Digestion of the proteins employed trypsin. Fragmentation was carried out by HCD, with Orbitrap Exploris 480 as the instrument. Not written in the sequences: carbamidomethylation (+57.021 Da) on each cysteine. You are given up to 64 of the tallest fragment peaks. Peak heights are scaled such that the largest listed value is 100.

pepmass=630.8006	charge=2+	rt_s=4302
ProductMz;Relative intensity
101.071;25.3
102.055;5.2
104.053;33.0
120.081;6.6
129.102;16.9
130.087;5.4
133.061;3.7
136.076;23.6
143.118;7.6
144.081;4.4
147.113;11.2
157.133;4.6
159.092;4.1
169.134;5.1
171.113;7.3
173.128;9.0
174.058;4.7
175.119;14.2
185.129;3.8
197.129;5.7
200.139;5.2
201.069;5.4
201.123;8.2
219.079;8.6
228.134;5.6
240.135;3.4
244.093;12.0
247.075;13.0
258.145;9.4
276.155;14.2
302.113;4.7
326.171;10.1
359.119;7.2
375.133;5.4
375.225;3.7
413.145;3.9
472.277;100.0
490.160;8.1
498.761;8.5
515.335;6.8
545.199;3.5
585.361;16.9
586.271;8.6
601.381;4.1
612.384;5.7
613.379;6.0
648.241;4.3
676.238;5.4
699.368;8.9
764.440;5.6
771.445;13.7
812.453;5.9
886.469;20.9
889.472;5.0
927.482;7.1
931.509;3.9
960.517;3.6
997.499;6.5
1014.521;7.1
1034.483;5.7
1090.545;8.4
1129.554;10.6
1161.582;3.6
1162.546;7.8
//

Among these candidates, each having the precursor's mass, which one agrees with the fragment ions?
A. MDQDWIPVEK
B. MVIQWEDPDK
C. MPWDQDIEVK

Answer A: MDQDWIPVEK. Matched b and y ions: 13 for A, 2 for B and 3 for C.

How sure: 0.99
Annotation: y_1 at 147.113, y_2 at 276.155, y_3 at 375.225, y_4 at 472.277, y_5 at 585.361, y_6 at 771.445, y_7 at 886.469, y_8 at 1014.521, y_9 at 1129.554, b_2 at 247.075, b_3 at 375.133, b_4 at 490.160, b_5 at 676.238, y_1-H2O at 129.102, y_1-NH3 at 130.087, y_2-H2O at 258.145, y_8-NH3 at 997.499, y_8-H2O(2+) at 498.761, a_2 at 219.079, a_5 at 648.241, internal-PV-CO at 169.134, internal-PV at 197.129, internal-DQ at 244.093, internal-DW at 302.113, internal-PVE at 326.171, internal-DQD at 359.119, internal-DQDW at 545.199, immonium Q at 101.071, immonium E at 102.055, immonium M at 104.053, immonium W at 159.092